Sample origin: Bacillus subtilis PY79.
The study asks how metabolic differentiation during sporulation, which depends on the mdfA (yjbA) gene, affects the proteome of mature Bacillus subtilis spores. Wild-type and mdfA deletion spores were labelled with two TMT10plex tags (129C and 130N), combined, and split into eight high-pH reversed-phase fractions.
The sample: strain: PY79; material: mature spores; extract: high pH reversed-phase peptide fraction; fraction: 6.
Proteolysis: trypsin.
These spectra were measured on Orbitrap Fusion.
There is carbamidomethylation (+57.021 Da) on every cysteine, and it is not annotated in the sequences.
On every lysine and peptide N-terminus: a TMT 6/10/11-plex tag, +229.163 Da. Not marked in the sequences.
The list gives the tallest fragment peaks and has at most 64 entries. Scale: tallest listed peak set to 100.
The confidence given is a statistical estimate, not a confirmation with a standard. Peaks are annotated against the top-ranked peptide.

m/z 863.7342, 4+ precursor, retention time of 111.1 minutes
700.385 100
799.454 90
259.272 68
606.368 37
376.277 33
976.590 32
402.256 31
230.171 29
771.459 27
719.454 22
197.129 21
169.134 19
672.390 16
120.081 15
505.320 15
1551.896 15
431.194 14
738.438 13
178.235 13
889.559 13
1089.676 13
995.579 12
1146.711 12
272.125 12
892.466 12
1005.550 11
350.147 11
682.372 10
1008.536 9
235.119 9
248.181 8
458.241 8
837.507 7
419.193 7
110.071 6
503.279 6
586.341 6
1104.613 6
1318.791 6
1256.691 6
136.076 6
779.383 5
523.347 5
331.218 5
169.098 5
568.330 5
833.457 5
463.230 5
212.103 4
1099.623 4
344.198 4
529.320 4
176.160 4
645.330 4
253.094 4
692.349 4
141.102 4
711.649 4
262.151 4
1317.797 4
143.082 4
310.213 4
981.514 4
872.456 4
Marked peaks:
y1 +K	376.277
y2 +E	505.320
y3 +T	606.368
y4 +I	719.454
y6 +GI	889.559
y7 +S	976.590
y8 +I	1089.676
y10 +DL	1317.797
y12 +PH	1551.896
b1 +T	331.218
b2 +A	402.256
b4 +PS	586.341
b5 +N	700.385
b6 +V	799.454
b8 +PV	995.579
b10 +FN	1256.691
b4-H2O	568.330
b5-H2O	682.372
a5	672.390
a6	771.459
internal-AP-CO	141.102
internal-AP	169.098
internal-VP-CO	169.134
internal-VP	197.129
internal-NP	212.103
internal-PH	235.119
internal-HD	253.094
internal-PVF	344.198
internal-PHD	350.147
internal-PAFD	431.194
internal-PVFN	458.241
internal-PHDL	463.230
internal-PAFDIT	645.330
imm. H	110.071
imm. F	120.081
cleaved tag	230.171
y10 M+1	1318.791
Likeliest peptide: TAPSNVPVFNPAFDITPHDLISGIITEK
Chance of being right: 0.90
Alternative assignments: none
Modified residues: only the fixed ones; Formula: C153[13C]8H253N35[15N]2O46; Precursor error: +7.9 ppm; Share of listed intensity explained: 73%; From protein: Methylthioribose-1-phosphate isomerase (mtnA, O31662); Neutral mass: 3450.908 Da